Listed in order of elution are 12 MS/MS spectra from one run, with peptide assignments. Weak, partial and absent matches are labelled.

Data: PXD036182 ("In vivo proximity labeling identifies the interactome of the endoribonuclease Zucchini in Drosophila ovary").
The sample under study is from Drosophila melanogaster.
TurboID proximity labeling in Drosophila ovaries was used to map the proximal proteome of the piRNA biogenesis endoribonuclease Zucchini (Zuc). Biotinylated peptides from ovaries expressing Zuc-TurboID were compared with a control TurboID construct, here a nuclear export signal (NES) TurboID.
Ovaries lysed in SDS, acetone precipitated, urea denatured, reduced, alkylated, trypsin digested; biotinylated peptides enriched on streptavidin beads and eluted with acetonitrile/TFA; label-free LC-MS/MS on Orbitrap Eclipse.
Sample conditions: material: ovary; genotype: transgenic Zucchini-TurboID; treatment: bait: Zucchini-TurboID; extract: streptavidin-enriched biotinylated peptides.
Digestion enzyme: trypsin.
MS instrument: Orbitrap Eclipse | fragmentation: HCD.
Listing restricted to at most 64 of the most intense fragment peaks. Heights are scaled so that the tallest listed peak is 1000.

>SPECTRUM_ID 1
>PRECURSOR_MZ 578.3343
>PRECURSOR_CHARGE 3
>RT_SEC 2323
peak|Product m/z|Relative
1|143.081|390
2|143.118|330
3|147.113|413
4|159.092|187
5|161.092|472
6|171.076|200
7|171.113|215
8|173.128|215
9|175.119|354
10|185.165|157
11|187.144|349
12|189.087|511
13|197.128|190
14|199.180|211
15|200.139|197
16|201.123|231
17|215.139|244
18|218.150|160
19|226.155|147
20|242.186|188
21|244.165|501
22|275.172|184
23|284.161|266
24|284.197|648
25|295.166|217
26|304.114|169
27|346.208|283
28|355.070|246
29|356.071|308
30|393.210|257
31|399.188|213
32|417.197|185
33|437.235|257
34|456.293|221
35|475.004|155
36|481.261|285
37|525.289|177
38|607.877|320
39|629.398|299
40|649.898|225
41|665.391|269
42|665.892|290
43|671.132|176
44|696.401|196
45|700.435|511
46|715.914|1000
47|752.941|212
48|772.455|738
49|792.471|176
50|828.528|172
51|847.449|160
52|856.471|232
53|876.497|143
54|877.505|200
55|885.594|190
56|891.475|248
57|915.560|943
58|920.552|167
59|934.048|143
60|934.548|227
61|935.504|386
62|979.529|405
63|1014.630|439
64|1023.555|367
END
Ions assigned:
147.11  y1
161.09  a2
171.08  b2-H2O
189.09  b2
200.14  y2-H2O
201.12  y2-NH3
218.15  y2
275.17  y3
284.16  b3-H2O
284.20  GII internal
304.11  TDS internal
346.21  y4
417.20  LTDS internal
607.88  y13^2
629.40  y7
665.39  y14^2
665.89  y14^2+i
700.44  y8
715.91  y15^2
772.46  y16^2
828.53  y9
915.56  y10
1014.63  y11
Top candidate: STLTDSLVSKAGIIAGAK via the M+1 peak
How sure: 99%

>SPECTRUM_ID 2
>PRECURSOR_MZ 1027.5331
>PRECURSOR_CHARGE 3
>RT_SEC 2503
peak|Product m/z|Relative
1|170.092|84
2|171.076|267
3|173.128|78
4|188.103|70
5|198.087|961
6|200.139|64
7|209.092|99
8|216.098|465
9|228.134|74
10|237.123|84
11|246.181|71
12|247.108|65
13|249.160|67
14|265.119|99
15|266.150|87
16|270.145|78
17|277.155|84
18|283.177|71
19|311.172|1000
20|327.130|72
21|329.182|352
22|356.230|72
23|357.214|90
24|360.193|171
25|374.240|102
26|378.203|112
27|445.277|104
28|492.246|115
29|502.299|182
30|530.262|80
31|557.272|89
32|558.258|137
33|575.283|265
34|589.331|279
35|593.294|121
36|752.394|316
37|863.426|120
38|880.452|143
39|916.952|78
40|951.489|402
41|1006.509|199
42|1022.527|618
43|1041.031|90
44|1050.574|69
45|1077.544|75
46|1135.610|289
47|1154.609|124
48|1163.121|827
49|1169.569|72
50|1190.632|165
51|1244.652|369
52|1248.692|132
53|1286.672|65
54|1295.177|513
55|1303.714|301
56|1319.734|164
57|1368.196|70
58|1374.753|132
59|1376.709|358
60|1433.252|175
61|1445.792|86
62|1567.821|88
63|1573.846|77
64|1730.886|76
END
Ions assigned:
188.10  a2
198.09  b2-H2O
200.14  KA internal
216.10  b2
228.13  QV internal
237.12  YT-CO internal
246.18  y2
247.11  YT-H2O internal
249.16  LY-CO internal
265.12  YT internal
277.16  LY internal
311.17  b3-H2O
329.18  b3
356.23  y3-H2O
357.21  y3-NH3
360.19  TLY-H2O internal
374.24  y3
378.20  TLY internal
445.28  y4
492.25  b4
502.30  y5
575.28  b5-H2O
589.33  y6
593.29  b5
752.39  y7
863.43  y8-NH3
880.45  y8
916.95  b15^2
951.49  y9
1022.53  y10
1135.61  y11
1154.61  y21-NH3^2
1163.12  y21^2
1244.65  y22^2
1248.69  y12
1286.67  y23-NH3^2
1295.18  y23^2
1319.73  y13
1368.20  y24-NH3^2
1376.71  y24^2
1433.25  y25^2
Top candidate: (+57.02)-GTLYTYPENFRAYKALIAAQYSGAQVK
How sure: 75%

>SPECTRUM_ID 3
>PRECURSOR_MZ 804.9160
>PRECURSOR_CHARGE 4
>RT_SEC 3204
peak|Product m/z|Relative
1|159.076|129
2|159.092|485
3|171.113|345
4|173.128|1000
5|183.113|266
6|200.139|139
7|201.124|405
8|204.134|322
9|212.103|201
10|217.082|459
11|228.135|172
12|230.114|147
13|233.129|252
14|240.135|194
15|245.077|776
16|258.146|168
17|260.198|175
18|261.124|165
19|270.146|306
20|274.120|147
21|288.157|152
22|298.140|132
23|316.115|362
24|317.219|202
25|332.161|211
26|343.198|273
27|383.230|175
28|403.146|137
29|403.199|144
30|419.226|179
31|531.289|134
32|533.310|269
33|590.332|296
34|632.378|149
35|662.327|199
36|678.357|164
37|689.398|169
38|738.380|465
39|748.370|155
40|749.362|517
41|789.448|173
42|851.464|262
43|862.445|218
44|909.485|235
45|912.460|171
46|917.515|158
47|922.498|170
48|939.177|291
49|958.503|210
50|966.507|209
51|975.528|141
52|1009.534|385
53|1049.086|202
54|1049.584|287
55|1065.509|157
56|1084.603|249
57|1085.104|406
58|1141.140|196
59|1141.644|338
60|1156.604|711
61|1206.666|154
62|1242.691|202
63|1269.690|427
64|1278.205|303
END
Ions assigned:
217.08  a2
245.08  b2
260.20  y2
316.12  b3
403.15  b4
1049.09  y19^2
1049.58  y19^2+i
1084.60  y20^2
1085.10  y20^2+i
1141.14  y21^2
1141.64  y21^2+i
1206.67  y22^2
Top candidate: DEASPYAAMLAAQ(+0.98)DVAEKC(+57.02)KTLGITALHIK
How sure: 55%
Not ruled out: DEASPYAAMLAAQDVAEKC(+57.02)KTLGITALHIK via the M+1 peak [15%]
A deamidated peptide is hard to tell from a heavier isotope of the unmodified one.

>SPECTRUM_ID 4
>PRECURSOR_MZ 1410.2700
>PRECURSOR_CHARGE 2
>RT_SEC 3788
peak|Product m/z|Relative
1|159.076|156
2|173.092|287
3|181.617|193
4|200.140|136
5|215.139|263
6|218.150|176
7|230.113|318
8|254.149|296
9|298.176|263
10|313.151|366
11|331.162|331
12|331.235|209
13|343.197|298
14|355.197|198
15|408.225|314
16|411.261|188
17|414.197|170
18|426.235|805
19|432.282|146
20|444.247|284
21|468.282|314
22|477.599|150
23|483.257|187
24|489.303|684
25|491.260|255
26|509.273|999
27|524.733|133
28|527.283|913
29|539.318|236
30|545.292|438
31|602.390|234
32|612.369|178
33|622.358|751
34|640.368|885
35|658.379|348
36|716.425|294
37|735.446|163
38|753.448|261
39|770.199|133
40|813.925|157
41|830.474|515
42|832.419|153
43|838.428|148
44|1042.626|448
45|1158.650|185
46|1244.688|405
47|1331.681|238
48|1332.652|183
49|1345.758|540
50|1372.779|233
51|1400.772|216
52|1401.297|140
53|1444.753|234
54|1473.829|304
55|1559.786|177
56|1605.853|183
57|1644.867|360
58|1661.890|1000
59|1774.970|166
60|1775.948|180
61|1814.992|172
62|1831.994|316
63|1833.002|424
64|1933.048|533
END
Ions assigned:
159.08  GT internal
173.09  b2
200.14  y2-H2O
215.14  TL internal
218.15  y2
230.11  b3
313.15  b4-H2O
331.16  b4
331.24  y3
343.20  AGTL internal
426.24  b5-H2O
432.28  y4
444.25  b5
489.30  y5
527.28  b6-H2O
545.29  b6
602.39  y6
640.37  b7-H2O
658.38  b7
716.43  y7
753.45  b8-H2O
830.47  y8
1042.63  y10
1244.69  y12
1372.78  y13
1400.77  precursor-H2O^2
1473.83  y14
1644.87  b17-NH3
1661.89  b17
1774.97  y17
1831.99  y18
1833.00  y18+i
1933.05  y19
Top candidate: TAGTLTIIDTGIGMTKSDLVNNLGTIAK via the M+1 peak
How sure: 99%

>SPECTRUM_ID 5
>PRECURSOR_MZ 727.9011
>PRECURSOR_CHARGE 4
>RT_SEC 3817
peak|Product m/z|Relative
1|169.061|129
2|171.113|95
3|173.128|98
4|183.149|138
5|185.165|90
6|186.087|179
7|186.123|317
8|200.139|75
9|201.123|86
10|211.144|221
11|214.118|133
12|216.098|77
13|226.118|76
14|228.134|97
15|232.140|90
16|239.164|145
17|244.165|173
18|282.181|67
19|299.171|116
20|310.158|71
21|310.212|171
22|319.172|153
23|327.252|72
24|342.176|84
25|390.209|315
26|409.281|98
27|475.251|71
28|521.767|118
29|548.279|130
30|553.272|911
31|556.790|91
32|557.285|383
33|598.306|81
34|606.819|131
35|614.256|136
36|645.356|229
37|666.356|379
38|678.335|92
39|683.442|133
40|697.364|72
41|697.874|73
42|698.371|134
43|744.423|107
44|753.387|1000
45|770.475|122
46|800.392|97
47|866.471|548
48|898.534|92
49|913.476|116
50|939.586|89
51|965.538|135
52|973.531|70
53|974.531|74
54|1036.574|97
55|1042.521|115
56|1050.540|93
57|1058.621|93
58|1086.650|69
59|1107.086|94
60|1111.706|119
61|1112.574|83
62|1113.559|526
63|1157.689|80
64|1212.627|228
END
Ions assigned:
186.12  a2
214.12  b2
342.18  b3
475.25  y4
606.82  y11-H2O^2
645.36  y6
697.36  b7
744.42  y7
973.53  y9
974.53  y9+i
1212.63  y11-H2O
Top candidate: (+57.02)-GVQAANVLLTRIAQVSEQTQVGLAEQK
How sure: 40%

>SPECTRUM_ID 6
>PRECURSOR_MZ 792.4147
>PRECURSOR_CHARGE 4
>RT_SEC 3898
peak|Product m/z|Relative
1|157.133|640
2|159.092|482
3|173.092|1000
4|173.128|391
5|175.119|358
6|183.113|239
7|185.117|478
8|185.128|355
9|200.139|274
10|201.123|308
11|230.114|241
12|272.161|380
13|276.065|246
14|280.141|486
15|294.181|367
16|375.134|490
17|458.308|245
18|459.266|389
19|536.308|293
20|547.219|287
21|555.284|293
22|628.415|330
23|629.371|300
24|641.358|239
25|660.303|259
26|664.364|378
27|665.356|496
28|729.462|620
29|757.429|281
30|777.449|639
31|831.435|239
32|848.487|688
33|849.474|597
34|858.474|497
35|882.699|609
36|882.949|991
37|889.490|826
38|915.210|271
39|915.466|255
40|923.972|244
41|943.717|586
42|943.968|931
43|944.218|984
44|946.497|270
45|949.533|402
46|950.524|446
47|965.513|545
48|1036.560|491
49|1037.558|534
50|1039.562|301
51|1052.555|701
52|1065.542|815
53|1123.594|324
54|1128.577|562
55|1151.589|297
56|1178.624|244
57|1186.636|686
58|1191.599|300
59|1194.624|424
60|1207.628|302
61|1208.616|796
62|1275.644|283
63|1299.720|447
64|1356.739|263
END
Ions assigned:
173.09  b2
272.16  b3
294.18  y2
375.13  VC(+57.02)D internal
536.31  y4
547.22  b5
660.30  b6
664.36  y5
777.45  y6
848.49  y7
949.53  y8
1036.56  y9
1037.56  y9+i
1151.59  y10
1191.60  y11-NH3
1208.62  y11
Top candidate: TAVC(+57.02)DIPPRGLKMSATFIGN(+0.98)STAIQELFK
How sure: 35%
Not ruled out: TAVC(+57.02)DIPPRGLKMSATFIGNSTAIQELFK via the M+1 peak [35%]
A deamidated peptide is hard to tell from a heavier isotope of the unmodified one.

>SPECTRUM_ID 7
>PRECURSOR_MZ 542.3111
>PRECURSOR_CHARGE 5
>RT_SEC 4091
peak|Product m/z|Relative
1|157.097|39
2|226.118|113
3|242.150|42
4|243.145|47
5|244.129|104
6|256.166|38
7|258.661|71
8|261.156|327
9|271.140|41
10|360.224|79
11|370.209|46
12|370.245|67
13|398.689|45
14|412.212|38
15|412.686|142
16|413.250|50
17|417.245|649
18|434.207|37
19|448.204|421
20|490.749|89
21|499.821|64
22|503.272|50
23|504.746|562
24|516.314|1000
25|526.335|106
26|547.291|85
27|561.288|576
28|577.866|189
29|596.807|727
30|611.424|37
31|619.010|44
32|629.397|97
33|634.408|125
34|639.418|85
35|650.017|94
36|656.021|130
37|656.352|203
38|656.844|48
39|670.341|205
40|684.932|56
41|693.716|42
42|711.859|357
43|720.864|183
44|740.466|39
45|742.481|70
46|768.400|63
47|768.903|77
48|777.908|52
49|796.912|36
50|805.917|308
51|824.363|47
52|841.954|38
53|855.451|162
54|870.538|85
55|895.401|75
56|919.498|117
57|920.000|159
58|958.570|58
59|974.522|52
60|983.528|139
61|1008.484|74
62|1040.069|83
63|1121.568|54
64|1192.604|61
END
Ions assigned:
157.10  GV internal
242.15  QL internal
243.15  y2-H2O
244.13  y2-NH3
256.17  VGV internal
258.66  y5^2
261.16  y2
271.14  GVN internal
360.22  y3
370.21  VGVN internal
370.25  KQL internal
412.69  b7^2
413.25  GVKQ internal
417.25  y4
448.20  b8^2
499.82  y9^2
504.75  b9^2
516.31  y5
561.29  b10^2
577.87  y11^2
596.81  b11^2
629.40  y6
634.41  y12^2
656.02  b18^3
656.35  b18^3+i
670.34  b12^2
684.93  y13^2
693.72  b19^3
711.86  b13-H2O^2
720.86  b13^2
742.48  y7
768.40  b14-H2O^2
768.90  b14-H2O^2+i
796.91  b15-H2O^2
805.92  b15^2
824.36  b7
855.45  b16^2
870.54  y8
895.40  b8
919.50  b17^2
920.00  b17^2+i
974.52  b18-H2O^2
983.53  b18^2
1008.48  b9
1040.07  b19^2
1121.57  b10
1192.60  b11
Top candidate: N(+0.98)GQTREHALLAFTLGVKQLIVGVNK
How sure: 90%

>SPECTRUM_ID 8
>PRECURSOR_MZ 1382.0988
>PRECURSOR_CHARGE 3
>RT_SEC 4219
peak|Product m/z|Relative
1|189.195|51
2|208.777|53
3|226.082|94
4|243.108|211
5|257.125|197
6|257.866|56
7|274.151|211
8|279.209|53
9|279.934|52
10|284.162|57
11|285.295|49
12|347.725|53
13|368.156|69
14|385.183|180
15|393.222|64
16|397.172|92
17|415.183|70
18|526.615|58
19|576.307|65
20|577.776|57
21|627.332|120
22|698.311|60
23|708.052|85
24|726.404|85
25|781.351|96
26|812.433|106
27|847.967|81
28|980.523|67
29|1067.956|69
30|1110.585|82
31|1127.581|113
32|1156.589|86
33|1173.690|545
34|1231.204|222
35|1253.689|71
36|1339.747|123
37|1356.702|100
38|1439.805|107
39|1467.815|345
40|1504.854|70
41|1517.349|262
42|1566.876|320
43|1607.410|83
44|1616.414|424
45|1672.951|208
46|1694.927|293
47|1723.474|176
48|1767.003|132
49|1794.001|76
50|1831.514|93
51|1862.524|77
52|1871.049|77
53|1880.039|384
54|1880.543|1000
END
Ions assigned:
243.11  NQ internal
257.13  b3
368.16  b4-NH3
385.18  b4
415.18  PEST internal
576.31  y5
627.33  PESTIV internal
698.31  b7
781.35  b8-H2O
812.43  y7
847.97  y15^2
1110.59  b11
1156.59  y10
1173.69  y21^2
1231.20  y22^2
1356.70  y12
1467.82  y27^2
1517.35  y28^2
1566.88  y29^2
1607.41  y30-H2O^2
1616.41  y30^2
1672.95  y31^2
1694.93  y15
1723.47  y32^2
1767.00  y33^2
1794.00  y16
1831.51  y34^2
1871.05  y35-H2O^2
1880.04  y35^2
1880.54  y35^2+i
Top candidate: AANQPESTIVVVGTVTDDARLLVVPKLTVC(+57.02)ALHVTQTAR via the M+1 peak
How sure: 90%

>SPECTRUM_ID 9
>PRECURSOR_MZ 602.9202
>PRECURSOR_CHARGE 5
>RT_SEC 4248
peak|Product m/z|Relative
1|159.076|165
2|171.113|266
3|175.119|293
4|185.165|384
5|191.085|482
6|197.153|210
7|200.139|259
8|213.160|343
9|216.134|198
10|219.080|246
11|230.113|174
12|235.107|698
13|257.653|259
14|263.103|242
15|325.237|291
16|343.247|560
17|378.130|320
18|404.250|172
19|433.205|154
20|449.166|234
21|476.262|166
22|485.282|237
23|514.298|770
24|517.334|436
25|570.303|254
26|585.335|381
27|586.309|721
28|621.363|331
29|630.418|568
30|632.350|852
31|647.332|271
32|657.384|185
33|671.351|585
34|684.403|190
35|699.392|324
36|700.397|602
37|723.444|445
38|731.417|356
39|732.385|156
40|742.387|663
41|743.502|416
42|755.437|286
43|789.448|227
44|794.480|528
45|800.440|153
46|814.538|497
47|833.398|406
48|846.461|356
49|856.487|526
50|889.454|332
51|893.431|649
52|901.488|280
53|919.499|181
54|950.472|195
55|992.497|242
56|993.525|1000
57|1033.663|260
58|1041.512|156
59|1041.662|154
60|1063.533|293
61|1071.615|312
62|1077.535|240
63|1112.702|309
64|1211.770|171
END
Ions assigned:
175.12  y1
230.11  SAA internal
235.11  a2
257.65  y4^2
263.10  b2
378.13  b3
433.21  FDAV internal
449.17  b4
514.30  y4
585.34  y5
621.36  y12^2
684.40  y6
700.40  y14^2
755.44  y7
856.49  y8
1071.62  y10
Top candidate: DFDAVGFVKDFAAGGISAAVSKTAVAPIER via the M+1 peak
How sure: 90%

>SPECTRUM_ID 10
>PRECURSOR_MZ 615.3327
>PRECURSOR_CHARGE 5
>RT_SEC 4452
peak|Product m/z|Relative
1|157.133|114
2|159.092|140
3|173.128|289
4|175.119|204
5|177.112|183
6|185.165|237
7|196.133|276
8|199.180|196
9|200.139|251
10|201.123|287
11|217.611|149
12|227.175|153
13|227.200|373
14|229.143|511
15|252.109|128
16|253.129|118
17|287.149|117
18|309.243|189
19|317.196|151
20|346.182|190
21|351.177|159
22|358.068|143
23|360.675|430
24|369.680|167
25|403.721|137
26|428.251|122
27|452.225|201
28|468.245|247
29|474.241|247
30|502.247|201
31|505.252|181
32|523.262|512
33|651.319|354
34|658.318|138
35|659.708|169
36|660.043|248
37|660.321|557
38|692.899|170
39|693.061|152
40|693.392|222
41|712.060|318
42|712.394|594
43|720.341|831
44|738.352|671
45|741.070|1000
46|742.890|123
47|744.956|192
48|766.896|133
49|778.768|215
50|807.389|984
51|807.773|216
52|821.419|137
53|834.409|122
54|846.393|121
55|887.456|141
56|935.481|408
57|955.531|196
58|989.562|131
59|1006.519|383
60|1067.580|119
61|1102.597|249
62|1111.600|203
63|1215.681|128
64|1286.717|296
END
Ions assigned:
159.09  immonium W
173.13  VT-CO internal
175.12  y1
200.14  AK internal
201.12  VT internal
217.61  b4-H2O^2
252.11  b2
253.13  b5-H2O^2
346.18  y3
351.18  b3
360.68  b7-H2O^2
369.68  b7^2
452.23  b4
468.25  y7^2
474.24  y4
505.25  b5-H2O
523.26  b5
651.32  b6
660.32  y5
712.06  y20^3
712.39  y20^3+i
720.34  b7-H2O
738.35  b7
741.07  y21^3
778.77  y22^3
807.39  y6
807.77  y23^3
834.41  b8-NH3
935.48  y7
1006.52  y8
1067.58  y20^2
Top candidate: HNVTAQSISGTGALRIGAAFLAKFWQGNR via the M+1 peak
How sure: 99%

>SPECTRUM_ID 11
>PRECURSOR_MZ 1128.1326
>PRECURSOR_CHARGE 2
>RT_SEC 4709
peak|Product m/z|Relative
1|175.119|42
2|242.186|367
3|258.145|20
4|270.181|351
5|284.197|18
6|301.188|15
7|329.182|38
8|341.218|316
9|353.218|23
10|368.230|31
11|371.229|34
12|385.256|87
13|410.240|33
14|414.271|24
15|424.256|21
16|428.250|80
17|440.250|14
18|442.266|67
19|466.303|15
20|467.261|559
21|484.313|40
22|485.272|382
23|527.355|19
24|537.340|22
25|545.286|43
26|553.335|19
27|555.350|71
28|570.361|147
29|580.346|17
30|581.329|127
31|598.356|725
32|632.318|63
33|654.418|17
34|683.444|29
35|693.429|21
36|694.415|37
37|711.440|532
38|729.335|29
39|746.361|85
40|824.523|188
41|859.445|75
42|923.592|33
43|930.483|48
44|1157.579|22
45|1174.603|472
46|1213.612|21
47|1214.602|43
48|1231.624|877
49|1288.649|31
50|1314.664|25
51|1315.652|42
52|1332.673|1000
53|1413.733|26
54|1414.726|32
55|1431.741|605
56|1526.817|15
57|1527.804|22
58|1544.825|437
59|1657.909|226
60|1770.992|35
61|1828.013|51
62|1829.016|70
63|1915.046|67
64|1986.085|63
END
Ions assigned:
175.12  y1
242.19  a2
258.15  SGL internal
270.18  b2
284.20  GLL internal
329.18  LASG internal
341.22  b3
368.23  y3-NH3
371.23  SGLL internal
385.26  y3
410.24  b4-H2O
428.25  b4
467.26  b5-H2O
485.27  b5
545.29  y4
570.36  a6
580.35  b6-H2O
598.36  b6
632.32  y5
683.44  a7
693.43  b7-H2O
711.44  b7
729.34  y6-NH3
746.36  y6
824.52  b8
859.45  y7
923.59  b9
930.48  y8
1157.58  y10-NH3
1174.60  y10
1213.61  y11-H2O
1214.60  y11-NH3
1231.62  y11
1314.66  y12-H2O
1315.65  y12-NH3
1332.67  y12
1413.73  y13-H2O
1414.73  y13-NH3
1431.74  y13
1526.82  y14-H2O
1527.80  y14-NH3
1544.83  y14
1657.91  y15
1770.99  y16
1828.01  y17
1829.02  y17+i
1915.05  y18
1986.09  y19
Top candidate: (+57.02)-VLASGLLLVTGPFALNSC(+57.02)PLR
How sure: 65%

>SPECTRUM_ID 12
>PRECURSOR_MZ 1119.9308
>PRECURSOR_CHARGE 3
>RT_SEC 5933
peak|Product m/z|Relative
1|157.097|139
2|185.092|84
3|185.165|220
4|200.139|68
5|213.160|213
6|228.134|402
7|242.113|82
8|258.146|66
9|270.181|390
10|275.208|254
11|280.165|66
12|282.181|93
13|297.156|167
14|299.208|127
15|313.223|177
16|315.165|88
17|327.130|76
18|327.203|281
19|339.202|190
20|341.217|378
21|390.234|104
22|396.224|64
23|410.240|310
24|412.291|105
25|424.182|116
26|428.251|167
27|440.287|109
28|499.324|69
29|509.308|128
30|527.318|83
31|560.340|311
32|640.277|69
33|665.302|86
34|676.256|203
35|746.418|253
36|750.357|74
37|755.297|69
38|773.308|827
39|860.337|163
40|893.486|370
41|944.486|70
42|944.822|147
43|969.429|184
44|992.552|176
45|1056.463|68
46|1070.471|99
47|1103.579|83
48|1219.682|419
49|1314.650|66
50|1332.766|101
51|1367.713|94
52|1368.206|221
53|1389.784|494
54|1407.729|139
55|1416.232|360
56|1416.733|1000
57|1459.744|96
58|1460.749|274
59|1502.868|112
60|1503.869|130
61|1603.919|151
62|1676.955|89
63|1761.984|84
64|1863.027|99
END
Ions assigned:
157.10  VG internal
185.09  SP internal
185.17  a2
200.14  VQ-CO internal
213.16  b2
228.13  VQ internal
258.15  AVS internal
270.18  b3
275.21  y2
313.22  a4
315.17  GAVS internal
327.13  PGGD internal
327.20  VQV internal
341.22  b4
390.23  y3
412.29  a5
424.18  PPGGD internal
440.29  b5
499.32  a6
509.31  b6-H2O
527.32  b6
560.34  y5
746.42  y6
893.49  y7
992.55  y8
1103.58  y9-NH3
1219.68  y10
1332.77  y11
1367.71  y26^2
1368.21  y26^2+i
1389.78  y12
1407.73  y27-NH3^2
1416.23  y27^2
1416.73  y27^2+i
1459.74  y28^2
1502.87  y13
1503.87  y13+i
1603.92  y14
1761.98  y16
1863.03  y17
Top candidate: IVGAVSPPGGDFSDPVTSATLGIVQVFWGLDKK
How sure: 99%